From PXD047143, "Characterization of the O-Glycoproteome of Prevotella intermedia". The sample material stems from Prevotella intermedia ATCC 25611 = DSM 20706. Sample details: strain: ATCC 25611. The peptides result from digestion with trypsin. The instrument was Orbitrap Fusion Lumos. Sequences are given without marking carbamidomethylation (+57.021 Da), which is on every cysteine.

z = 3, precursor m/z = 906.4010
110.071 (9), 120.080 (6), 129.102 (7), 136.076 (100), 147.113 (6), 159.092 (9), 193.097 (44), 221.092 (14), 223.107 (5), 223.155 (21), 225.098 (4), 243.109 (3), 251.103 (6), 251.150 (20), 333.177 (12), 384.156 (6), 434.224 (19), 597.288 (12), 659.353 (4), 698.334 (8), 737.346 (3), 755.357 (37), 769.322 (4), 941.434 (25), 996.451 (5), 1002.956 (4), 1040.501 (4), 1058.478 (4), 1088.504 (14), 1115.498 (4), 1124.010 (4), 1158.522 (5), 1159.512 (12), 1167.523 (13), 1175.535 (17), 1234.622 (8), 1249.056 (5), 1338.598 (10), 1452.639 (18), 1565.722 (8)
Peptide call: GYYSNQNTSHINYSFWGTYTGEK (firm)
Modifications: none | Chemical formula: C123H165N31O40 | Calculated monoisotopic mass: 2716.1830 Da | Error: -0.7 ppm | Matched intensity: 92% | Bond coverage: 16 of 22 | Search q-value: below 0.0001 | Stretches of unproven order: G1-Y2, N5-Q6, N7-H10, G21-E22
Peak assignments:
- 147.113: y1+
- 333.177: y3+
- 434.224: y4+
- 597.288: y5+
- 698.334: y6+
- 755.357: y7+
- 941.434: y8+
- 1088.504: y9+
- 1175.535: y10+
- 1338.598: y11+
- 1452.639: y12+
- 1565.722: y13+
- 1002.956: y17++
- 1124.010: y19++
- 1167.523: y20++
- 1249.056: y21++
- 221.092: b2+
- 384.156: b3+
- 129.102: y1-H2O+
- 737.346: y7-H2O+
- 1058.478: y18-NH3++
- 1115.498: y19-NH3++
- 193.097: a2+
- 223.107: internal-YS-CO
- 223.155: internal-HI-CO
- 225.098: internal-SH
- 243.109: internal-NQ
- 251.103: internal-YS
- 251.150: internal-HI
- 110.071: imm. H
- 120.080: imm. F
- 136.076: imm. Y
- 159.092: imm. W